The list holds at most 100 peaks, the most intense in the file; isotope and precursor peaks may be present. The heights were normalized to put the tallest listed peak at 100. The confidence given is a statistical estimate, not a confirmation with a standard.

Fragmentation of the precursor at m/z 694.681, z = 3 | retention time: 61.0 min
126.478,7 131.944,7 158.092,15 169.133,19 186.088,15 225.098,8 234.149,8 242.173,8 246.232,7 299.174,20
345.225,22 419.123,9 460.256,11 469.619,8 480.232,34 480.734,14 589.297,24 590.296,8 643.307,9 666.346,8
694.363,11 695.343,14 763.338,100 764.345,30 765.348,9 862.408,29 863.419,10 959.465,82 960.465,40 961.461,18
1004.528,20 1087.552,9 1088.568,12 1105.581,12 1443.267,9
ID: NALISHLDGTTPVC(+71.04)EDIGR, tentative, 40%
Observed mass: 2081.021 Da
Marked peaks: 345.225 = y3, 460.256 = y4, 589.297 = y5, 763.338 = y6, 862.408 = y7, 959.465 = y8, 480.232 = y8 2+, 186.088 = b2, 299.174 = b3, 1004.528 = b10-H2O, 1105.581 = b11-H2O, 158.092 = a2, 225.098 = internal SH, 419.123 = internal C(+71.04)ED, 480.734 = y8 2+ 13C, 590.296 = y5 13C, 764.345 = y6 13C, 765.348 = y6 13C2, 863.419 = y7 13C, 960.465 = y8 13C, 961.461 = y8 13C2

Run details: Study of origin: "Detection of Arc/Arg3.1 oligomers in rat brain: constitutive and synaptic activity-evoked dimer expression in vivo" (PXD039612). The sample was sourced from Rattus norvegicus. DSG-crosslinked tissue lysates immunoprecipitated (anti-Arc antibody or nanobody), SDS-PAGE, Coomassie-stained bands excised, in-gel trypsin digest; nanoLC C18 with Exploris 480, FAIMS (CV -45/-65 V), DDA. Enzyme: trypsin. Data were collected with HCD fragmentation on Orbitrap Exploris 480.